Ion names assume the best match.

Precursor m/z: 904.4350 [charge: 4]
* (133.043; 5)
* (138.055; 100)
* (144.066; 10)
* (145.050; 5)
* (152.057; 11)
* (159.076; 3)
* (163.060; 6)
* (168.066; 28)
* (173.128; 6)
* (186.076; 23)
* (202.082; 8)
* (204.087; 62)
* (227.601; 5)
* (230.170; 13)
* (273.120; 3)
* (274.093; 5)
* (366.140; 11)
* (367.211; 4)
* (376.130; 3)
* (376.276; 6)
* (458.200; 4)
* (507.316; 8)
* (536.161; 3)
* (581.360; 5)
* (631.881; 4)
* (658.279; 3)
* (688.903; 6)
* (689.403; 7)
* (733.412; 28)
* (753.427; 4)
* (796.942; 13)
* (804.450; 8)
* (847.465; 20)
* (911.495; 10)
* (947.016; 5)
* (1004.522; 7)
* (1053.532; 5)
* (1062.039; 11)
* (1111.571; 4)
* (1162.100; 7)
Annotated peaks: y1 +K(tmt) 376.28; y2 +M 507.32; y4 +PE 733.41; y4++ 367.21; y5 +A 804.45; y6++ +K(tmt) 581.36; y7++ +T 631.88; y8++ +N 688.90; y9++ +E 753.43; y10++ +S 796.94; y11++ +T 847.47; y12++ +Q 911.50; y13++ +A 947.02; y14++ +D 1004.52; y15++ +D 1062.04; y16++ +V 1111.57; y17++ +T 1162.10; b2 +NS 202.08; b3 +A 273.12; b5 +GQ 458.20; b7 +AE 658.28; y15-NH3++ 1053.53; internal SC(cam)Q 376.13; internal C(cam)SC(cam)Q 536.16; imm. C(cam) 133.04; cleaved tag 230.17; y8++ 13C 689.40
Proposed peptide: NSAGQAEC(cam)SC(cam)QVTVDDAQTSENTK(tmt)APEMK(tmt) [99%]
Modifications: carbamidomethylation on C8, carbamidomethylation on C10, a TMT 6/10/11-plex tag on K24 and a TMT 6/10/11-plex tag on K29; Error: +11.3 ppm; Backbone bonds with an ion: 20 of 28; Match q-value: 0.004; Protein: Myosin light chain kinase, smooth muscle (Mylk, Q6PDN3); Protein positions: 1196-1224; Measured neutral mass: 3613.711 Da

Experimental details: Sample organism: Mus musculus. Sample details: strain: C57BL/6N; material: small intestine; extract: glycopeptide enriched (ZIC-HILIC); sex: 5 male and 5 female mice plus pooled reference in one TMT set. Proteins were subjected to digestion with trypsin. Fragment spectra were generated by HCD and measured on Orbitrap Exploris 240.